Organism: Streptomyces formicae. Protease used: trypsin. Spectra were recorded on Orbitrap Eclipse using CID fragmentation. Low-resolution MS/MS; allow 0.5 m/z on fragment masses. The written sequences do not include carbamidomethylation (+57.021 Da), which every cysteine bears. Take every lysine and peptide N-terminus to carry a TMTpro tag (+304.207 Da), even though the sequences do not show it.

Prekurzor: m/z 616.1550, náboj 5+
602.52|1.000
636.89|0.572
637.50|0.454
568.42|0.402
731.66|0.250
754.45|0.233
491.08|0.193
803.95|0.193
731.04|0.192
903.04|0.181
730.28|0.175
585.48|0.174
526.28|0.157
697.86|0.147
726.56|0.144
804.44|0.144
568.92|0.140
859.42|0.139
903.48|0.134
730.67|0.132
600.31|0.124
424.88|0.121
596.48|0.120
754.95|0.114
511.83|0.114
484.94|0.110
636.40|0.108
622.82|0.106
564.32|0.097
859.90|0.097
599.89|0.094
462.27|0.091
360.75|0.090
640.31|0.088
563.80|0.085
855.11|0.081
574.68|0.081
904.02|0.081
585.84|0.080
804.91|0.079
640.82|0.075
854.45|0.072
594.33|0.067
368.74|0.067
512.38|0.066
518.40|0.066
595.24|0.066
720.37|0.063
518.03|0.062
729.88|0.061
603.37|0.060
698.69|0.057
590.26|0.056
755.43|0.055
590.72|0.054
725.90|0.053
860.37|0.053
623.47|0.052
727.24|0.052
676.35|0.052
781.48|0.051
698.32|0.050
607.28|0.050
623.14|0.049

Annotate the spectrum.
b3++	462.27
b4++	511.83
b5++	568.42
y13+++	602.52
b6++	636.89
y9++	697.86
y10++	754.45
y11++	803.95
y12++	854.45
y13++	903.04

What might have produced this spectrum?
1. KGEVIHPTVIDVEAEDKER: 99%

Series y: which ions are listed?
y9, y10, y11, y12 and y13.

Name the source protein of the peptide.
DNA gyrase subunit B (gyrB, A0A291QCA5), residues 279 to 297.